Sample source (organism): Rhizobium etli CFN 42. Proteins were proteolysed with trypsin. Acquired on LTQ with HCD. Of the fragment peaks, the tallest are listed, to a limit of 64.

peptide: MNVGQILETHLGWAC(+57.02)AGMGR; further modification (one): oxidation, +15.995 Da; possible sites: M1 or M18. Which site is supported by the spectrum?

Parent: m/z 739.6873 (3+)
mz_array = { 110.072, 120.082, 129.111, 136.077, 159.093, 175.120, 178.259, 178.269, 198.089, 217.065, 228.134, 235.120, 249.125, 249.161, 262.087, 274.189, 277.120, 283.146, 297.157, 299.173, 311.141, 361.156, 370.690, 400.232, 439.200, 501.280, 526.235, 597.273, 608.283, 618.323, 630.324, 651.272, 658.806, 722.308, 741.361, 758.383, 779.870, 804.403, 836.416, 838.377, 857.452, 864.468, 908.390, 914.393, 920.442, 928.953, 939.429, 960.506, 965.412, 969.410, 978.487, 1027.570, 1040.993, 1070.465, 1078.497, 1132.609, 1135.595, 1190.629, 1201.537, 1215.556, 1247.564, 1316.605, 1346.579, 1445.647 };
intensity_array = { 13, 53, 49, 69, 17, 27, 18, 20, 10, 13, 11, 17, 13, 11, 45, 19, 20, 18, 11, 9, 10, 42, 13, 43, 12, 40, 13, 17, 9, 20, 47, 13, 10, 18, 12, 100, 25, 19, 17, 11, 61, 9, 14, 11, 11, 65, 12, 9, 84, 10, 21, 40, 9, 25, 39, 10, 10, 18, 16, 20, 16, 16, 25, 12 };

For b2 at 262.087, y17++ at 928.953 and y9 at 965.412, M1 gives a match and placement on M18 gives none. M(+15.99)NVGQILETHLGWAC(+57.02)AGMGR, with M1 as the site.

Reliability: firm
Peak labels: 175.120 y1, 651.272 y6, 722.308 y7, 908.390 y8, 965.412 y9, 1078.497 y10, 1215.556 y11, 608.283 y11++, 1316.605 y12, 658.806 y12++, 1445.647 y13, 779.870 y14++, 836.416 y15++, 928.953 y17++, 978.487 y18++, 262.087 b2, 361.156 b3, 920.442 y17-NH3++, 198.089 b2-CH4SO, 297.157 b3-CH4SO, 299.173 GQI internal, 110.072 imm(H), 159.093 imm(W)
Probable co-eluting peptide: FYQASTSELYGLVQETPQR [z=3] - 311.141 b2, 400.232 y3, 439.200 b3, 501.280 y4, 597.273 b5, 630.324 y5, 758.383 y6, 857.452 y7, 914.393 b8, 1190.629 y10, 1247.564 b11